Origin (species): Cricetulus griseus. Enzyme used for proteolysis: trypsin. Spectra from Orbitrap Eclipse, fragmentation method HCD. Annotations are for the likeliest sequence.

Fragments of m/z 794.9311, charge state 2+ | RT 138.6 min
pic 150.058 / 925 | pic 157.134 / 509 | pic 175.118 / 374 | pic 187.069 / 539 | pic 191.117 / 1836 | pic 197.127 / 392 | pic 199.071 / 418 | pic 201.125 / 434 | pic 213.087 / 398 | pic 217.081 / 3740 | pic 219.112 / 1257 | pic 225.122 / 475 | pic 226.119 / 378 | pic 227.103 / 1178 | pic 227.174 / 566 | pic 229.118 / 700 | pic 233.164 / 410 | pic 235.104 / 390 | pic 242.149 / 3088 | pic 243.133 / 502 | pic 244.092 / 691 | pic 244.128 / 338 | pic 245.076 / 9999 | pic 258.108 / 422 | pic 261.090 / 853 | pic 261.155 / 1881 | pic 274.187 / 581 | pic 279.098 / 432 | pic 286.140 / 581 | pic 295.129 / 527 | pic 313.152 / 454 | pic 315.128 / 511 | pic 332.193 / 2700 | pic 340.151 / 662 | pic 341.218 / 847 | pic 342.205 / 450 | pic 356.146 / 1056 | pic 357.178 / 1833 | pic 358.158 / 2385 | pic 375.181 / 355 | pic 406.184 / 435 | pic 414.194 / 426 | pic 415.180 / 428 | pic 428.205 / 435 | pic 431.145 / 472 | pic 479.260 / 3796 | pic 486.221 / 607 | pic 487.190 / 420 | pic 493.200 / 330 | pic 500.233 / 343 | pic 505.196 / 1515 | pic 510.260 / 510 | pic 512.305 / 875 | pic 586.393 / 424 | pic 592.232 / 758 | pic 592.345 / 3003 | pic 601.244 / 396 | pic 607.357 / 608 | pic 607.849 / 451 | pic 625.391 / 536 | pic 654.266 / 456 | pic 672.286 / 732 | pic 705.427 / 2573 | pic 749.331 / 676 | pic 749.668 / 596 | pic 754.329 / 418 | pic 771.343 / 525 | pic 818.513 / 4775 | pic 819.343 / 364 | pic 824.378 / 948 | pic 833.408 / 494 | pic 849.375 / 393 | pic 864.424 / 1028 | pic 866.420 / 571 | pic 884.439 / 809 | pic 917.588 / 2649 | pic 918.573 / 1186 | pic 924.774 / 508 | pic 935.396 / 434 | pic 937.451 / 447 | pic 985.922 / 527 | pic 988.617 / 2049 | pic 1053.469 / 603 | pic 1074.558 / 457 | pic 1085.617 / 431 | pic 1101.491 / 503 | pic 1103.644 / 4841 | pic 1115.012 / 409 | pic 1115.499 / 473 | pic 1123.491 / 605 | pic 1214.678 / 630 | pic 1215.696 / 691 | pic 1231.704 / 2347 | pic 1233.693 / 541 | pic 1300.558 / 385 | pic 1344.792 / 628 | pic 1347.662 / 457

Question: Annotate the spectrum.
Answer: 245.076 -> b2, 1103.644 -> y10, 818.513 -> y7, 479.260 -> y4, 217.081 -> a2, 242.149 -> LQ internal, 592.345 -> y5, 332.193 -> y3, 917.588 -> y8, 705.427 -> y6, 358.158 -> b3, 1231.704 -> y11, 988.617 -> y9, 261.155 -> y2, 191.117 -> FA-CO internal, 357.178 -> LQD internal, 219.112 -> FA internal, 884.439 -> b8, 672.286 -> b6, 244.092 -> QD internal, 340.151 -> b3-H2O, 1214.678 -> y11-NH3, 1344.792 -> y12, 607.357 -> y11-H2O²⁺, 486.221 -> b4, 286.140 -> DAV internal, 866.420 -> b8-H2O, 227.174 -> LL internal, 187.069 -> DA internal, 771.343 -> b7, 315.128 -> QDA internal, 243.133 -> EL internal, 225.122 -> EL-H2O internal, 654.266 -> b6-H2O, 607.849 -> y11-NH3²⁺, 754.329 -> b7-NH3, 601.244 -> b5, 244.128 -> y2-NH3

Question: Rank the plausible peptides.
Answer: DELQDAVLLLFANK
Chance of being right: 99%

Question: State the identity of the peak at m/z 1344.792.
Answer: m/z 1344.792, ion y12, the last 12 residues (LQDAVLLLFANK), charge 1+.

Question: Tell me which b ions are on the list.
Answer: b2, b3, b4, b5, b6, b7 and b8.

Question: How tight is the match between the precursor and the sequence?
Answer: The m/z calculates to 794.9327, so the error is -2.0 ppm.